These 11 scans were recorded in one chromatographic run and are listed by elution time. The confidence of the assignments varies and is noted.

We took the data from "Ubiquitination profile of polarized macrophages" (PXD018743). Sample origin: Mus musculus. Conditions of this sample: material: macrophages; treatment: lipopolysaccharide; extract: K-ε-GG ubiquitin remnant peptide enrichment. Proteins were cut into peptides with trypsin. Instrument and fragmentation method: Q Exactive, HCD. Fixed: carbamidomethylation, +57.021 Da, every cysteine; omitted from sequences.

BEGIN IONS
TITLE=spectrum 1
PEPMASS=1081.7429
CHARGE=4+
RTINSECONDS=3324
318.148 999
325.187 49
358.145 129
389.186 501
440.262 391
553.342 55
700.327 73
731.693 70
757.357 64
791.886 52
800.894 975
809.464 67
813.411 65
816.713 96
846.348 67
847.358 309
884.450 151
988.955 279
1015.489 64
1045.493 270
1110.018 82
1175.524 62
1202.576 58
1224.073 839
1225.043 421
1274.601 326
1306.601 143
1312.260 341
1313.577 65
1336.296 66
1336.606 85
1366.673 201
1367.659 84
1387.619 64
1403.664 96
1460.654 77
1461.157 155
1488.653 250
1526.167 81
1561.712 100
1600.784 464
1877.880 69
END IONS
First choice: M[Oxidation]GLAPSSGEK[GG]LAMDQETPMEISSSDPHGDQQENAALPAPR at M+1 [85%] / M[Oxidation]GLAPSSGEK[GG]LAMDQ[Deamidated]ETPMEISSSDPHGDQQENAALPAPR [5%]
A deamidated peptide is hard to tell from a heavier isotope of the unmodified one.
Mods: oxidation on M1 and a diglycine remnant of ubiquitin on K10
Theoretical neutral mass: 4321.9526 Da
Backbone bonds with an ion: 16 of 39
Species: Mus musculus
Residues whose order the peaks leave open: M1-L3, P5-L11, D14-E16, S22-D25, P26-H27, G28-E32, N33-A35, P37-R40
Ion assignments, taking the likeliest candidate: 318.148 is b3, 325.187 is b4-CH4SO, 358.145 is internal PME, 389.186 is b4, 440.262 is y4, 553.342 is y5, 700.327 is internal PSSGEK[GG], 791.886 is y15-H2O²⁺, 800.894 is y15²⁺, 809.464 is y8, 988.955 is y19²⁺, 1045.493 is y20²⁺, 1110.018 is y21²⁺, 1175.524 is y22²⁺, 1224.073 is y23²⁺, 1274.601 is y24²⁺, 1312.260 is y36³⁺, 1366.673 is y13, 1403.664 is b13, 1460.654 is y27²⁺, 1461.157 is y27²⁺ M+1, 1526.167 is y28²⁺, 1561.712 is y29²⁺, 1600.784 is y15

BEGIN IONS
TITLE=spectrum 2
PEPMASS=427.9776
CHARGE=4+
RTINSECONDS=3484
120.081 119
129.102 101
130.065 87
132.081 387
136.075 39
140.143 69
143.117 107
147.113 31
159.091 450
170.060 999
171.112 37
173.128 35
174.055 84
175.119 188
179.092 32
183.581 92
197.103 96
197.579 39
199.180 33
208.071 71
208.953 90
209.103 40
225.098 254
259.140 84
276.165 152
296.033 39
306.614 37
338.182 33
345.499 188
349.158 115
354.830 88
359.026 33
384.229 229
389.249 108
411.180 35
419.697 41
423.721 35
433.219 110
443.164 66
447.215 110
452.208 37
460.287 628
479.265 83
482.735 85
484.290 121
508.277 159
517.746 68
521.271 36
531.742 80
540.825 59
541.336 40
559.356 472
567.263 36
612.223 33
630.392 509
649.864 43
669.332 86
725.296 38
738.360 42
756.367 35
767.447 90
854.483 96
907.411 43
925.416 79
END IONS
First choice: WSHW[Dioxidation]ILSHAVALTR [85%]
Mods: dioxidation on W4
Theoretical neutral mass: 1707.8845 Da
Backbone bonds with an ion: 13 of 13
Species: Mus musculus
Residues whose order the peaks leave open: none
Ion assignments: 143.117 is internal AV-CO, 159.091 is imm W, 171.112 is internal AV, 175.119 is y1, 197.103 is internal SH-CO, 209.103 is internal HA, 225.098 is internal SH, 259.140 is y2-NH3, 276.165 is y2, 338.182 is internal LSH, 384.229 is y7²⁺, 389.249 is y3, 411.180 is b3, 423.721 is parent-NH3⁴⁺, 443.164 is internal SHW[Dioxidation], 460.287 is y4, 479.265 is y12³⁺, 484.290 is y9²⁺, 508.277 is y13³⁺, 540.825 is y10²⁺, 559.356 is y5, 630.392 is y6, 649.864 is y11²⁺, 767.447 is y7, 854.483 is y8

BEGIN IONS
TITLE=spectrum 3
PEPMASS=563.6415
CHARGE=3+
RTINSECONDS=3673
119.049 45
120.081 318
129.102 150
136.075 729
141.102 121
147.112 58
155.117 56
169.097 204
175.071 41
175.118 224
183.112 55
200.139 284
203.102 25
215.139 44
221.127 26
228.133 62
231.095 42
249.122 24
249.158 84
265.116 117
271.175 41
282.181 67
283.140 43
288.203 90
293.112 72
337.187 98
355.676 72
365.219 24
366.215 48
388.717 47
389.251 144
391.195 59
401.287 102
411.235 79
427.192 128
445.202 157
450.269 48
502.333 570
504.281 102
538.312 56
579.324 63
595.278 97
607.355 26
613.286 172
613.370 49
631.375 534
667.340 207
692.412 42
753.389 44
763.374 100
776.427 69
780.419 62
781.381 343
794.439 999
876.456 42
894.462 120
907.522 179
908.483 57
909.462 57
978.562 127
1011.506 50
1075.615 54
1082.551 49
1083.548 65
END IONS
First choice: DSK[GG]PAPAIYETLIR at M+1 [99%]
Mods: a diglycine remnant of ubiquitin on K3
Theoretical neutral mass: 1686.8941 Da
Backbone bonds with an ion: 10 of 13
Species: Mus musculus
Residues whose order the peaks leave open: D1-K3, P4-A5
Ion assignments: 136.075 is imm Y, 141.102 is internal PA-CO, 169.097 is internal PA, 175.071 is a2, 175.118 is y1, 203.102 is internal ET-CO, 215.139 is internal TL, 231.095 is internal ET, 265.116 is internal YE-CO, 271.175 is y2-NH3, 282.181 is internal PAI, 288.203 is y2, 293.112 is internal YE, 337.187 is internal PAPA, 355.676 is b6²⁺, 388.717 is y6-H2O²⁺, 391.195 is b7²⁺, 401.287 is y3, 411.235 is internal K[GG]PA, 427.192 is b3-H2O, 445.202 is b3, 450.269 is internal PAPAI, 502.333 is y4, 538.312 is y9²⁺, 595.278 is b5-H2O, 613.286 is b5, 613.370 is y5-H2O, 631.375 is y5, 753.389 is a7, 763.374 is b7-H2O, 776.427 is y6-H2O, 781.381 is b7, 794.439 is y6, 876.456 is b8-H2O, 894.462 is b8, 907.522 is y7, 978.562 is y8, 1075.615 is y9

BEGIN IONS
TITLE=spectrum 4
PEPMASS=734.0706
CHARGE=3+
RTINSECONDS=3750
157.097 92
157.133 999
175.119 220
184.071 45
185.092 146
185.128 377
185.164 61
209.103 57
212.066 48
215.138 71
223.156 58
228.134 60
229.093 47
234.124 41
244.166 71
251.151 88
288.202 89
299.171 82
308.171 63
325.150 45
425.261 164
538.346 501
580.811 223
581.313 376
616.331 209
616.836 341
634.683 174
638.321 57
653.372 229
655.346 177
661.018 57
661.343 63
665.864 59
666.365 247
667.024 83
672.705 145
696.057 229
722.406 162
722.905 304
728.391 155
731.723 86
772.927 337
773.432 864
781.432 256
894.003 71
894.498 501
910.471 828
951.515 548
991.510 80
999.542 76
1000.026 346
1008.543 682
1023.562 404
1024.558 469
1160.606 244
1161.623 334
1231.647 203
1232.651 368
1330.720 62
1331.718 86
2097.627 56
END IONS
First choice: ALNNK[GG]TLVAHIEQDIHLR at M+1 [55%] / ALNN[Deamidated]K[GG]TLVAHIEQDIHLR [40%]
A deamidated peptide is hard to tell from a heavier isotope of the unmodified one.
Species: Mus musculus
Ion assignments, taking the likeliest candidate: 157.133 is a2, 175.119 is y1, 185.128 is b2, 209.103 is internal AH, 215.138 is internal TL, 223.156 is internal HI-CO, 228.134 is internal LN, 229.093 is internal NN, 251.151 is internal HI, 288.202 is y2, 299.171 is b3, 308.171 is internal VAH, 425.261 is y3, 538.346 is y4, 580.811 is y9²⁺, 581.313 is y9²⁺ M+1, 616.331 is y10²⁺, 616.836 is y10²⁺ M+1, 638.321 is b5-NH3, 653.372 is y5, 655.346 is b5, 665.864 is y11²⁺, 666.365 is y11²⁺ M+1, 722.406 is y12²⁺, 722.905 is y12²⁺ M+1, 772.927 is y13²⁺, 773.432 is y13²⁺ M+1, 781.432 is y6, 894.003 is y14²⁺, 894.498 is y14²⁺ M+1, 910.471 is y7, 951.515 is b8-NH3, 1023.562 is y8, 1024.558 is y8 M+1, 1160.606 is y9, 1231.647 is y10, 1232.651 is y10 M+1, 1330.720 is y11, 1331.718 is y11 M+1

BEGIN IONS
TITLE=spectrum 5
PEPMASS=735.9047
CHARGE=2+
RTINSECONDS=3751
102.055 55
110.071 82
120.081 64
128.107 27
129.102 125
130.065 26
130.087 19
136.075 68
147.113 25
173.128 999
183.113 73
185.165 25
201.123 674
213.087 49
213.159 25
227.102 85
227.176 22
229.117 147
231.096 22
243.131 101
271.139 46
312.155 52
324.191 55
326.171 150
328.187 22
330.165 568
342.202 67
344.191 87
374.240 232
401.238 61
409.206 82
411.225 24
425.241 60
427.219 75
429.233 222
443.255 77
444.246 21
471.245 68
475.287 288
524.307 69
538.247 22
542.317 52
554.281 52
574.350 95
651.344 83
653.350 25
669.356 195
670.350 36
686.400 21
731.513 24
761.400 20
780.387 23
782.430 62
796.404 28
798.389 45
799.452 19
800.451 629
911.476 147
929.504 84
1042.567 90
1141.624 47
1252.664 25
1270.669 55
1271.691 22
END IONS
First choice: TVEVLEPEVTK[GG]L [99%]
Mods: a diglycine remnant of ubiquitin on K11
Theoretical neutral mass: 1469.7977 Da
Backbone bonds with an ion: 9 of 11
Specificity: one end was not made by the enzyme
Residues whose order the peaks leave open: T1-V2, P7-E8
Ion assignments: 102.055 is imm E, 173.128 is a2, 183.113 is b2-H2O, 185.165 is internal VL-CO, 201.123 is b2, 213.159 is internal VL, 227.102 is internal EP, 229.117 is internal VE, 243.131 is internal LE, 312.155 is b3-H2O, 324.191 is internal EVL-H2O, 326.171 is internal PEV, 328.187 is internal VEV, 330.165 is b3, 342.202 is internal EVL, 344.191 is internal TK[GG], 374.240 is y2, 401.238 is a4, 411.225 is b4-H2O, 427.219 is internal PEVT, 429.233 is b4, 471.245 is internal EVLE, 475.287 is y3, 524.307 is b5-H2O, 542.317 is b5, 574.350 is y4, 653.350 is b6-H2O, 669.356 is internal PEVTK[GG], 670.350 is b11²⁺, 782.430 is y6-H2O, 800.451 is y6, 911.476 is y7-H2O, 929.504 is y7, 1042.567 is y8, 1252.664 is y10-H2O, 1270.669 is y10

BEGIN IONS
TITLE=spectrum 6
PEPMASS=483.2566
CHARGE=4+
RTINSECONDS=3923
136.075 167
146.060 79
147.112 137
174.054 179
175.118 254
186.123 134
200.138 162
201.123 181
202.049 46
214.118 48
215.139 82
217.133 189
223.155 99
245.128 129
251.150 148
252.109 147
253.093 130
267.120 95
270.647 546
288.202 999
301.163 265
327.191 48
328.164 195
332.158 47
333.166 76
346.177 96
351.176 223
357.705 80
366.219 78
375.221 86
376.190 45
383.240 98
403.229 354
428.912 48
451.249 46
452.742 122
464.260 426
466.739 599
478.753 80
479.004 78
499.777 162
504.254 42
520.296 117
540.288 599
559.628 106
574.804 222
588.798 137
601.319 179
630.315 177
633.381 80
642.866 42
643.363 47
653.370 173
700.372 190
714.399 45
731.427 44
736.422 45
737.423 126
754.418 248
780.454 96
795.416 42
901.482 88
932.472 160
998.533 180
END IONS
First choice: HNVLHLW[Dioxidation]PFTIHDLR [90%]
Mods: dioxidation on W7
Theoretical neutral mass: 1929.0009 Da
Backbone bonds with an ion: 13 of 14
Species: Mus musculus
Residues whose order the peaks leave open: H1-N2
Ion assignments: 175.118 is y1, 186.123 is internal NV-CO, 214.118 is internal NV, 215.139 is internal TI, 217.133 is internal PF-CO, 223.155 is internal LH-CO, 245.128 is internal PF, 251.150 is internal LH, 252.109 is b2, 253.093 is internal HD, 270.647 is y4²⁺, 288.202 is y2, 301.163 is b5²⁺, 327.191 is y5²⁺, 328.164 is internal PFT-H2O, 332.158 is internal LW[Dioxidation], 333.166 is b3-H2O, 346.177 is internal PFT, 351.176 is b3, 357.705 is b6²⁺, 403.229 is y3, 451.249 is y7²⁺, 464.260 is b4, 466.739 is b7²⁺, 478.753 is parent-H2O⁴⁺, 479.004 is parent-NH3⁴⁺, 499.777 is y8²⁺, 540.288 is y4, 588.798 is b9²⁺, 601.319 is b5, 630.315 is b10-H2O²⁺, 653.370 is y5, 714.399 is b6, 754.418 is y6, 901.482 is y7, 932.472 is b7, 998.533 is y8

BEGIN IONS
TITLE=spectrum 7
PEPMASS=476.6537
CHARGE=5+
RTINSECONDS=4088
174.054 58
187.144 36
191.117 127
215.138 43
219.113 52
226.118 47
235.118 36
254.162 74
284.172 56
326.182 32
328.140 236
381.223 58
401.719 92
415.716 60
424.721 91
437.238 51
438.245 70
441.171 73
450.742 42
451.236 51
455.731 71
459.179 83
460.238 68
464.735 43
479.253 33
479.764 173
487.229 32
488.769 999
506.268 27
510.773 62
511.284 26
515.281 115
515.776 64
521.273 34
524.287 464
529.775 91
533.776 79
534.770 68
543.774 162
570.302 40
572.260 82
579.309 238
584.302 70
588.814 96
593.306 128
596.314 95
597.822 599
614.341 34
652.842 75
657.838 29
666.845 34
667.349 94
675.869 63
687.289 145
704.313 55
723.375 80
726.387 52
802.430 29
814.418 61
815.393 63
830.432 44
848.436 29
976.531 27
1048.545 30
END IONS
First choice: HW[Trp->Kynurenin]MLDKLTGVFAPRPSTGPHK [90%]
Mods: oxidation to kynurenine on W2
Theoretical neutral mass: 2378.2318 Da
Backbone bonds with an ion: 15 of 20
Species: Mus musculus
Residues whose order the peaks leave open: H1-W2, P13-R14, P15-T17, H20-K21
Ion assignments: 187.144 is internal LT-CO, 191.117 is y3²⁺, 215.138 is internal LT, 219.113 is internal FA, 235.118 is internal PH, 254.162 is internal PR, 284.172 is y2, 326.182 is y9³⁺, 328.140 is b2, 381.223 is y3, 438.245 is y4, 441.171 is b3-H2O, 455.731 is b7-H2O²⁺, 459.179 is b3, 464.735 is b7²⁺, 479.764 is y9-H2O²⁺, 488.769 is y9²⁺, 515.281 is y10-H2O²⁺, 515.776 is y10-NH3²⁺, 524.287 is y10²⁺, 534.770 is b9-H2O²⁺, 543.774 is b9²⁺, 572.260 is b4, 584.302 is b10-H2O²⁺, 588.814 is y11-H2O²⁺, 593.306 is b10²⁺, 596.314 is internal PRPSTG, 597.822 is y11²⁺, 657.838 is b11-H2O²⁺, 666.845 is b11²⁺, 667.349 is y13-NH3²⁺, 675.869 is y13²⁺, 687.289 is b5, 723.375 is y7, 726.387 is y14²⁺, 815.393 is b6, 976.531 is y9, 1048.545 is b19²⁺

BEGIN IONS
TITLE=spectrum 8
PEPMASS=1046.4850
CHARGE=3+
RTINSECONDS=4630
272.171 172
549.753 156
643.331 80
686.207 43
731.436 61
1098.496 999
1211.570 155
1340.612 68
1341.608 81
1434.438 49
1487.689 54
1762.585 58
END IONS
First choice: ENDWQTQK[GG]ALSAYFELPENDQGWPR at M+1 [90%]
Mods: a diglycine remnant of ubiquitin on K8
Theoretical neutral mass: 3135.4322 Da
Backbone bonds with an ion: 6 of 24
Species: Mus musculus
Residues whose order the peaks leave open: E1-Y13, P17-D20, Q21-W23, P24-R25
Ion assignments: 272.171 is y2, 549.753 is y9²⁺, 643.331 is y5, 1098.496 is y9, 1211.570 is y10, 1340.612 is y11, 1341.608 is y11 M+1, 1487.689 is y12

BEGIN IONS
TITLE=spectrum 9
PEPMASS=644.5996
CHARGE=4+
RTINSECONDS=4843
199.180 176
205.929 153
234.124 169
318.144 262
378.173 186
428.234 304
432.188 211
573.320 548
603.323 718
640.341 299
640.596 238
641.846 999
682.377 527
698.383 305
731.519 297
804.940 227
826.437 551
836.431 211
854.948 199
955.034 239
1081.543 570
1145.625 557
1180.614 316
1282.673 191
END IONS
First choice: VW[Dioxidation]NVHSVLNVLHSLVDKSNINR [40%]
Ion assignments: 318.144 is b2, 378.173 is b6²⁺, 428.234 is y11³⁺, 432.188 is b3, 573.320 is y10²⁺, 603.323 is y5, 640.341 is parent-NH3⁴⁺, 640.596 is parent-NH3⁴⁺ M+1, 641.846 is y11²⁺, 682.377 is y18³⁺, 698.383 is y12²⁺, 804.940 is y14²⁺, 1081.543 is b9, 1145.625 is y10, 1180.614 is b10, 1282.673 is y11

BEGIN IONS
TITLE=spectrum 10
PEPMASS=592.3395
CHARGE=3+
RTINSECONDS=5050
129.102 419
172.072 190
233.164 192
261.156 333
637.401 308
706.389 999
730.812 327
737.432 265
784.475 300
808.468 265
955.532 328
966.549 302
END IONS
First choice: GNPKLNLAFIANLFNK at M+1 [90%]
Mods: none
Theoretical neutral mass: 1772.9937 Da
Backbone bonds with an ion: 6 of 15
Species: Mus musculus
Residues whose order the peaks leave open: G1-N2, P3-L7, A11-F14, N15-K16
Ion assignments: 129.102 is y1-H2O, 172.072 is b2, 261.156 is y2, 637.401 is internal PKLNLA, 706.389 is y6, 737.432 is b7, 808.468 is b8, 955.532 is b9, 966.549 is y8

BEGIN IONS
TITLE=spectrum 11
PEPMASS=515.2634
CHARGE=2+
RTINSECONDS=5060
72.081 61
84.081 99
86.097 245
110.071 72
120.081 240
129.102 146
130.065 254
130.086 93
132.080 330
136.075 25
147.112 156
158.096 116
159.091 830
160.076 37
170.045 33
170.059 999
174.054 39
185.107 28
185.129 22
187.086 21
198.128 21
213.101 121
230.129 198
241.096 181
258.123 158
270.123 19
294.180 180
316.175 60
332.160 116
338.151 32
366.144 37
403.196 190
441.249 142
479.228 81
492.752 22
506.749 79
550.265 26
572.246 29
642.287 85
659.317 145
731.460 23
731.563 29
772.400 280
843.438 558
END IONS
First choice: WALW[Dioxidation]FFK [90%]
Mods: dioxidation on W4
Theoretical neutral mass: 1028.5120 Da
Backbone bonds with an ion: 6 of 6
Species: Mus musculus
Residues whose order the peaks leave open: none
Ion assignments: 84.081 is imm K-NH3, 86.097 is imm L/I, 120.081 is imm F, 129.102 is y1-H2O, 130.086 is y1-NH3, 147.112 is y1, 159.091 is imm W, 185.129 is internal AL, 230.129 is a2, 258.123 is b2, 294.180 is y2, 332.160 is internal LW[Dioxidation], 338.151 is internal W[Dioxidation]F-CO, 366.144 is internal W[Dioxidation]F, 403.196 is internal ALW[Dioxidation], 441.249 is y3, 479.228 is internal LW[Dioxidation]F, 506.749 is parent-NH3²⁺, 550.265 is internal ALW[Dioxidation]F, 642.287 is y4-NH3, 659.317 is y4, 772.400 is y5, 843.438 is y6